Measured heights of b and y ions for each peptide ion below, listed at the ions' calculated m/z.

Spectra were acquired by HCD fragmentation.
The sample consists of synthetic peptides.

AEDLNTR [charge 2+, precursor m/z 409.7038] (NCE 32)
- 175.12  410 [y1]
- 201.09  420 [b2]
- 276.17  130 [y2]
- 316.11  190 [b3]
- 390.21  400 [y3]
- 503.29  539 [y4]
- 618.32  999 [y5]
- 747.36  190 [y6]

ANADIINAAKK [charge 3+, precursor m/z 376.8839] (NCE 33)
- 147.11  450 [y1]
- 186.09  999 [b2]
- 209.14  20 [y4++]
- 257.12  320 [b3]
- 266.17  20 [y5++]
- 275.21  509 [y2]
- 322.71  60 [y6++]
- 346.24  320 [y3]
- 372.15  190 [b4]
- 379.25  50 [y7++]
- 417.28  390 [y4]
- 436.76  30 [y8++]
- 472.28  20 [y9++]
- 485.24  80 [b5]
- 531.32  949 [y5]
- 598.32  20 [b6]
- 644.41  679 [y6]
- 757.49  120 [y7]
- 872.52  100 [y8]

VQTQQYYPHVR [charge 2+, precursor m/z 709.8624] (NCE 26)
- 175.12  150 [y1]
- 228.13  470 [b2]
- 274.19  70 [y2]
- 329.18  120 [b3]
- 411.25  50 [y3]
- 457.24  50 [b4]
- 481.75  30 [y7++]
- 508.30  999 [y4]
- 545.78  30 [y8++]
- 585.30  80 [b5]
- 596.30  350 [y9++]
- 660.33  130 [y10++]
- 671.36  410 [y5]
- 748.36  90 [b6]
- 834.43  440 [y6]
- 911.43  90 [b7]
- 962.48  460 [y7]
- 1090.54  240 [y8]
- 1145.54  20 [b9]
- 1191.59  709 [y9]
- 1244.61  60 [b10]

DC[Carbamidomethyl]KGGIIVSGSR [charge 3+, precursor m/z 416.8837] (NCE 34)
- 175.12  130 [y1]
- 203.61  20 [y4++]
- 253.14  20 [y5++]
- 262.15  30 [y2]
- 276.06  50 [b2]
- 319.17  220 [y3]
- 404.16  20 [b3]
- 406.20  999 [y4]
- 461.18  10 [b4]
- 505.27  549 [y5]
- 518.20  90 [b5]
- 618.36  50 [y6]
- 631.29  240 [b6]
- 744.37  70 [b7]

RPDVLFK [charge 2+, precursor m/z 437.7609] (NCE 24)
- 147.11  629 [y1]
- 254.16  80 [b2]
- 291.17  30 [b5++]
- 294.18  470 [y2]
- 369.19  330 [b3]
- 407.27  60 [y3]
- 468.26  320 [b4]
- 506.33  210 [y4]
- 581.34  999 [b5]
- 621.36  40 [y5]
- 718.41  70 [y6]
- 728.41  869 [b6]

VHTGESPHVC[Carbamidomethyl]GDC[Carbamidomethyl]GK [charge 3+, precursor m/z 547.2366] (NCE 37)
- 147.11  120 [y1]
- 204.13  210 [y2]
- 237.13  999 [b2]
- 338.18  50 [b3]
- 364.16  490 [y3]
- 423.20  60 [b8++]
- 466.69  280 [y8++]
- 479.19  50 [y4]
- 515.22  350 [y9++]
- 536.21  220 [y5]
- 558.73  110 [y10++]
- 581.26  60 [b11++]
- 611.28  70 [b6]
- 623.25  20 [y11++]
- 638.77  10 [b12++]
- 651.76  110 [y12++]
- 696.24  679 [y6]
- 702.29  250 [y13++]
- 708.33  100 [b7]
- 795.31  450 [y7]
- 845.39  20 [b8]
- 932.37  200 [y8]
- 1029.42  230 [y9]
- 1116.46  30 [y10]

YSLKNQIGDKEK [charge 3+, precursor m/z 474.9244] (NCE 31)
- 147.11  138 [y1]
- 202.63  15 [y3++]
- 251.10  200 [b2]
- 276.16  92 [y2]
- 288.65  61 [y5++]
- 345.20  61 [y6++]
- 367.70  108 [b6++]
- 404.25  184 [y3]
- 466.25  46 [y8++]
- 492.28  15 [b4]
- 519.28  77 [y4]
- 530.29  277 [y9++]
- 576.30  968 [y5]
- 586.84  461 [y10++]
- 606.32  77 [b5]
- 630.35  999 [y11++]
- 638.83  31 [b11++]
- 689.38  169 [y6]
- 734.38  292 [b6]
- 817.44  31 [y7]
- 931.48  169 [y8]
- 1059.58  31 [y9]

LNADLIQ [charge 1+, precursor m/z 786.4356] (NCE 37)
- 147.08  999 [y1]
- 228.13  889 [b2]
- 260.16  290 [y2]
- 299.17  300 [b3]
- 414.20  649 [b4]
- 527.28  160 [b5]

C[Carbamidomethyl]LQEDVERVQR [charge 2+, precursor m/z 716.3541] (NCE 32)
- 175.12  689 [y1]
- 274.12  420 [b2]
- 303.18  150 [y2]
- 393.73  999 [y6++]
- 402.18  310 [b3]
- 402.25  210 [y3]
- 451.25  330 [y7++]
- 515.77  90 [y8++]
- 531.22  100 [b4]
- 558.35  260 [y4]
- 579.80  180 [y9++]
- 636.34  130 [y10++]
- 646.25  200 [b5]
- 687.39  50 [y5]
- 745.32  40 [b6]
- 786.46  290 [y6]
- 901.48  70 [y7]
- 1129.53  100 [b9]
- 1158.59  90 [y9]
- 1257.59  340 [b10]

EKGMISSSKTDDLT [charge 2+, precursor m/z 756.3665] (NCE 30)
- 120.07  147 [y1]
- 233.15  164 [y2]
- 258.14  377 [b2]
- 315.17  311 [b3]
- 390.19  82 [y7++]
- 446.21  377 [b4]
- 525.27  33 [b10++]
- 559.29  360 [b5]
- 564.25  49 [y5]
- 582.78  262 [b11++]
- 640.30  639 [b12++]
- 646.32  115 [b6]
- 691.85  229 [y13++]
- 692.35  311 [y6]
- 696.84  573 [b13++]
- 733.35  49 [b7]
- 779.38  213 [y7]
- 820.39  49 [b8]
- 866.41  279 [y8]
- 948.48  197 [b9]
- 953.44  999 [y9]
- 1049.53  49 [b10]
- 1066.53  491 [y10]
- 1164.56  82 [b11]
- 1197.57  115 [y11]
- 1254.59  590 [y12]
- 1279.58  98 [b12]
- 1392.67  49 [b13]

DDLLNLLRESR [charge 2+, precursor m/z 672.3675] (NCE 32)
- 175.12  110 [y1]
- 231.06  50 [b2]
- 262.15  450 [y2]
- 344.15  180 [b3]
- 387.24  20 [y6++]
- 391.19  40 [y3]
- 444.26  20 [y7++]
- 457.23  30 [b4]
- 500.80  30 [y8++]
- 547.29  10 [y4]
- 557.34  999 [y9++]
- 571.27  30 [b5]
- 614.85  519 [y10++]
- 660.38  20 [y5]
- 684.36  40 [b6]
- 773.46  10 [y6]
- 887.51  20 [y7]
- 953.54  30 [b8]
- 1000.59  10 [y8]
- 1082.58  210 [b9]
- 1169.62  50 [b10]